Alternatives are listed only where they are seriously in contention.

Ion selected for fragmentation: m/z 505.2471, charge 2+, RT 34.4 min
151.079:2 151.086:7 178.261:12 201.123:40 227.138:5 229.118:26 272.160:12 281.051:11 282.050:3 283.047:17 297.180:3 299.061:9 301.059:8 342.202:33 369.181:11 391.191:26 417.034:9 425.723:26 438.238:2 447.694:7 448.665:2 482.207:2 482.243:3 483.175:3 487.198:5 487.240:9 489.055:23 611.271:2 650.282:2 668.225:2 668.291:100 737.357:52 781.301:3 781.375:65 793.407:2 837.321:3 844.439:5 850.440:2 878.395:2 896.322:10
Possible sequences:
1. DLIGKTSEM(ox)	very strong, 98%
Elemental formula: C41H72N10O17S
Calculated monoisotopic mass: 1008.4798 Da
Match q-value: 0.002
From protein: DNA polymerase zeta catalytic subunit (REV3L, O60673)
Position in protein: 2535-2543
Neutral mass: 1008.480 Da
Fragment ions:
201.123 → a2
229.118 → b2
342.202 → b3
391.191 → y7 2+
483.175 → y4
611.271 → y5
650.282 → y6-H2O
668.291 → y6
781.375 → y7
844.439 → b8

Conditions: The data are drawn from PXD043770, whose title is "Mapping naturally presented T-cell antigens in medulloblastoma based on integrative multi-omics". The sample originates from Homo sapiens. Experimental condition: material: brain tumor tissue; clinical group: medulloblastoma; extract: HLA class I immunoprecipitation (W6/32). No protease was added before measurement. The mass spectrometer used was Orbitrap Fusion Lumos, with CID as the fragmentation method.